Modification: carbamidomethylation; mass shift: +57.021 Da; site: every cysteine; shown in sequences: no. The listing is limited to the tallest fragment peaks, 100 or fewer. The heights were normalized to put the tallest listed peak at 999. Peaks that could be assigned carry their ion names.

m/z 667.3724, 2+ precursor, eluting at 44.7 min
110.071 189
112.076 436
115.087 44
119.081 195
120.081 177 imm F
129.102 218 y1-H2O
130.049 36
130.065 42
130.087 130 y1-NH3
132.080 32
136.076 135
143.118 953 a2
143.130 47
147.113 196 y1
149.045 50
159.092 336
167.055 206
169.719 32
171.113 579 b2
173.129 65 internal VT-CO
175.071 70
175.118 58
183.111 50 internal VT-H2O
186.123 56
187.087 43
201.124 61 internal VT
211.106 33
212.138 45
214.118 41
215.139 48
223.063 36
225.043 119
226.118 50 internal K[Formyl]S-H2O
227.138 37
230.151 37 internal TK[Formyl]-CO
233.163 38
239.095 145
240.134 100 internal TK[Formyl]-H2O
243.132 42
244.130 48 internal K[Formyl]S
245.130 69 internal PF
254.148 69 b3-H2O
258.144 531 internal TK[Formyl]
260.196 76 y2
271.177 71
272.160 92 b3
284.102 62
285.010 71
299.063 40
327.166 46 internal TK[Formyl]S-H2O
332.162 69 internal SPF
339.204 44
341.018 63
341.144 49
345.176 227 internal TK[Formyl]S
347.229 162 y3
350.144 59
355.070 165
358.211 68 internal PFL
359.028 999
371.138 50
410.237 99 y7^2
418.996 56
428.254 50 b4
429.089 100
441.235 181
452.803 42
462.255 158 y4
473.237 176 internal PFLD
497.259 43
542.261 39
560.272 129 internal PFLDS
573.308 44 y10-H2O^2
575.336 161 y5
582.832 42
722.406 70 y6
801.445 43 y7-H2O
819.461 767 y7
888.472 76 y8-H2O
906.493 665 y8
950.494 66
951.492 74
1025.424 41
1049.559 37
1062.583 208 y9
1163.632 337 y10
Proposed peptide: AVTK[Formyl]SPFLDSLK - 90%
Theoretical neutral mass: 1332.7289 Da
Precursor error: +1.0 ppm
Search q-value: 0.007
Precursor neutral mass: 1332.730 Da

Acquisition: The proteins had been digested by trypsin. Acquisition details: instrument Q Exactive, fragmentation HCD.